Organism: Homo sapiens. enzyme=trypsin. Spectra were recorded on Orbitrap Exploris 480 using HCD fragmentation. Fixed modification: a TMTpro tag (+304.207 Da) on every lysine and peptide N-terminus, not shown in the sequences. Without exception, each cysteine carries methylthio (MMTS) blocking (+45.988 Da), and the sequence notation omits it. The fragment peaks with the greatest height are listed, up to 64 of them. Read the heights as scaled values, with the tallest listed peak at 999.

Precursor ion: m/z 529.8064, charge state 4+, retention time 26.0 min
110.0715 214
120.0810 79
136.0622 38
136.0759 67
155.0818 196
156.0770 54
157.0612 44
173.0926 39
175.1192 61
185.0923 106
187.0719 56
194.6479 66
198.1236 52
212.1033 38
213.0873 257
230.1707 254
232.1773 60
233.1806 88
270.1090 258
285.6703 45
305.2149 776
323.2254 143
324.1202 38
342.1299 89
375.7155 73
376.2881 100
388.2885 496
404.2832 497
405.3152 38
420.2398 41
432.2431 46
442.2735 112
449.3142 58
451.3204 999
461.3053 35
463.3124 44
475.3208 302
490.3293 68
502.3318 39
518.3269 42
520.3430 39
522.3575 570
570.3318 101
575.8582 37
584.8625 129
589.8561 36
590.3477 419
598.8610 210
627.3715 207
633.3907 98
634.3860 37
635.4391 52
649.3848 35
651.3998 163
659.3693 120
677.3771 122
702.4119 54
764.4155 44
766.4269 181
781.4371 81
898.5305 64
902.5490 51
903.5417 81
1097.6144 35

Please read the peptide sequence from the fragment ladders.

The 4+ precursor at m/z 529.8064 corresponds to a neutral mass of 2115.196 Da.

y ladder, starting at 19.018 for water plus a proton, read from the C-terminus:
y1 451.3204: +432.3026 = K(+304.21)
y2 522.3575: +71.0371 = A
y3 651.3998: +129.0423 = E
y4 766.4269: +115.0271 = D
What remains between the final y ion and the whole peptide (MH+)? 1349.78 = a gap, not read here

The b ladder begins at 1.007 (a proton) and is read from the N-terminus:
b1 404.2832: +403.2759 = V with the terminal +304.21
b2 475.3208: +71.0376 = A
b3 590.3477: +115.0269 = D
b4 677.3771: +87.0294 = S
b5 764.4155: +87.0384 = S

Joining the ladders at b 764.4155 and y 766.4269: 586.37 = a gap, not read here

Together the steps give VADSS<586.37>DEAK, with each open stretch written as its mass.

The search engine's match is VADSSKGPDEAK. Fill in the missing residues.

K(tmtpro)GP weighs 586.376, for the gap of 586.37.
Total: 2115.199 Da calculated, 2115.196 Da from the precursor.

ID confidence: confident, 99%
Fragment ions: 451.3204 = y1, 522.3575 = y2, 651.3998 = y3, 766.4269 = y4, 432.2431 = y5^2+, 404.2832 = b1, 475.3208 = b2, 590.3477 = b3, 677.3771 = b4, 764.4155 = b5, 598.8610 = b6^2+, 627.3715 = b7^2+, 633.3907 = y3-H2O, 659.3693 = b4-H2O, 589.8561 = b6-H2O^2+, 376.2881 = a1, 649.3848 = a4, 155.0818 = internal GP, 185.0923 = internal PD-CO, 187.0719 = internal AD, 213.0873 = internal PD, 270.1090 = internal GPD, 324.1202 = internal PDE-H2O, 342.1299 = internal PDE, 490.3293 = internal KG, 502.3318 = internal SK-H2O, 520.3430 = internal SK, 702.4119 = internal KGPD, 305.2149 = whole tag